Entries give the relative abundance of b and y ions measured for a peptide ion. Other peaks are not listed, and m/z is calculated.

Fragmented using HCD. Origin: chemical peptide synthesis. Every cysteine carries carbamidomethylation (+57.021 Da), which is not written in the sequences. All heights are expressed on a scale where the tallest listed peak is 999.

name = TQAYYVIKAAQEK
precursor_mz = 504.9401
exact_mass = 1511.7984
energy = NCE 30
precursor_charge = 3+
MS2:
147.113,100 <y1>
230.114,380 <b2>
276.155,50 <y2>
301.151,60 <b3>
337.695,60 <y6++>
394.237,50 <y7++>
404.214,40 <y3>
443.771,120 <y8++>
464.214,20 <b4>
475.251,100 <y4>
525.303,370 <y9++>
546.288,300 <y5>
606.835,270 <y10++>
627.277,20 <b5>
642.353,999 <y11++>
674.383,350 <y6>
706.383,90 <y12++>
726.346,20 <b6>
787.467,320 <y7>
886.536,180 <y8>
1049.599,120 <y9>
1212.662,10 <y10>
$$$$

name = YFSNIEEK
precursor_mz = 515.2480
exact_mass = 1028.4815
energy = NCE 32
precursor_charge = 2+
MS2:
147.113,50 <y1>
276.155,140 <y2>
311.139,110 <b2>
398.171,10 <b3>
405.198,110 <y3>
433.716,10 <y7++>
518.282,80 <y4>
632.325,90 <y5>
719.357,999 <y6>
866.425,350 <y7>
$$$$

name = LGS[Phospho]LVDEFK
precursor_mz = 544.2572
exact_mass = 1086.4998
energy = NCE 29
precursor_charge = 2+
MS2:
147.113,180 <y1>
171.113,310 <b2>
294.181,430 <y2>
319.163,20 <y5++>
338.111,140 <b3>
375.705,10 <y6++>
423.224,170 <y3>
451.195,20 <b4>
538.251,629 <y4>
637.319,999 <y5>
665.291,20 <b6>
750.403,300 <y6>
917.402,200 <y7>
974.423,310 <y8>
$$$$

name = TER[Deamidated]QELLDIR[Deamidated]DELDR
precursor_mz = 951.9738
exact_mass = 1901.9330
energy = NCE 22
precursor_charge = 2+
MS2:
175.119,130 <y1>
231.098,150 <b2>
290.146,180 <y2>
388.183,230 <b3>
403.230,140 <y3>
516.241,180 <b4>
532.273,130 <y4>
645.284,260 <b5>
647.299,450 <y5>
758.368,320 <b6>
804.385,589 <y6>
836.929,569 <y13++>
871.452,380 <b7>
901.450,40 <y14++>
917.469,300 <y7>
986.479,220 <b8>
1032.496,999 <y8>
1099.563,250 <b9>
1145.580,589 <y9>
1256.648,70 <b10>
1258.664,300 <y10>
1371.675,30 <b11>
1387.706,220 <y11>
1500.718,20 <b12>
1515.765,170 <y12>
1613.802,20 <b13>
1728.829,20 <b14>
$$$$

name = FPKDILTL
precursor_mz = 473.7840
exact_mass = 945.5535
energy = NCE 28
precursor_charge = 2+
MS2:
132.102,549 <y1>
233.150,959 <y2>
245.128,60 <b2>
301.171,10 <b5++>
346.234,20 <y3>
357.713,40 <b6++>
373.223,30 <b3>
400.250,150 <y7++>
408.237,180 <b7++>
488.250,90 <b4>
574.345,20 <y5>
601.334,380 <b5>
714.419,999 <b6>
799.492,150 <y7>
815.466,490 <b7>
$$$$

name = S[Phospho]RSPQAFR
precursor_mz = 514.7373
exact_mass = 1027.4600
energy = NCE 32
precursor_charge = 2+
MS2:
175.119,689 <y1>
309.672,150 <y5++>
322.187,80 <y2>
353.188,60 <y6++>
393.224,70 <y3>
431.238,999 <y7++>
618.336,599 <y5>
705.368,649 <y6>
$$$$

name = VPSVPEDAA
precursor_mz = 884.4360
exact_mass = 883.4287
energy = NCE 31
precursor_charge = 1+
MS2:
197.128,80 <b2>
276.119,30 <y3>
284.160,270 <b3>
383.229,160 <b4>
405.162,20 <y4>
502.214,999 <y5>
601.283,60 <y6>
609.324,10 <b6>
724.351,50 <b7>
785.368,70 <y8>
795.388,30 <b8>
$$$$

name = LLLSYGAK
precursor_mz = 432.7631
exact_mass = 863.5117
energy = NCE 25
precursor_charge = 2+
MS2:
227.175,280 <b2>
275.171,30 <y3>
319.679,10 <y6++>
376.221,10 <y7++>
438.235,50 <y4>
525.267,190 <y5>
638.351,999 <y6>
751.435,200 <y7>
$$$$

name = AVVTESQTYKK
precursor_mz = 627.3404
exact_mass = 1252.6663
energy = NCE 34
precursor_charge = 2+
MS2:
147.113,70 <y1>
171.113,629 <b2>
270.181,120 <b3>
275.208,60 <y2>
371.229,40 <b4>
438.271,90 <y3>
442.230,30 <y7++>
492.753,190 <y8++>
539.319,90 <y4>
542.288,320 <y9++>
591.822,40 <y10++>
667.377,50 <y5>
754.409,350 <y6>
883.452,390 <y7>
984.500,999 <y8>
1083.568,679 <y9>
$$$$

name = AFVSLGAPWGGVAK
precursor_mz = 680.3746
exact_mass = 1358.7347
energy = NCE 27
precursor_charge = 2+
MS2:
147.113,30 <y1>
218.150,70 <y2>
219.113,889 <b2>
317.218,20 <y3>
318.181,250 <b3>
357.700,30 <y7++>
374.240,40 <y4>
405.213,160 <b4>
431.261,80 <y5>
478.272,40 <y10++>
518.297,50 <b5>
521.788,20 <y11++>
571.322,40 <y12++>
575.319,30 <b6>
617.341,20 <y6>
646.356,40 <b7>
714.393,669 <y7>
785.430,180 <y8>
842.452,999 <y9>
955.536,190 <y10>
1042.568,460 <y11>
1141.636,100 <y12>
$$$$

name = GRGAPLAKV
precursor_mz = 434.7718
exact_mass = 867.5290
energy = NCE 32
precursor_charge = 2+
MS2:
118.086,30 <y1>
214.130,30 <b2>
220.124,170 <b5++>
246.181,230 <y2>
271.151,20 <b3>
276.666,20 <b6++>
312.185,10 <b7++>
317.218,30 <y3>
342.188,90 <b4>
376.232,10 <b8++>
439.241,30 <b5>
527.355,20 <y5>
552.325,549 <b6>
623.362,999 <b7>
751.457,60 <b8>
$$$$

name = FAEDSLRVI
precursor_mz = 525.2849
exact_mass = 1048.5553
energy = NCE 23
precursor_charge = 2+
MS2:
132.102,70 <y1>
219.113,639 <b2>
231.170,80 <y2>
348.155,140 <b3>
387.271,100 <y3>
410.203,100 <b7++>
416.232,60 <y7++>
451.751,40 <y8++>
459.738,170 <b8++>
463.182,90 <b4>
500.355,110 <y4>
550.214,30 <b5>
587.388,190 <y5>
663.298,20 <b6>
702.414,440 <y6>
819.400,120 <b7>
831.457,999 <y7>
902.494,270 <y8>
918.468,80 <b8>
$$$$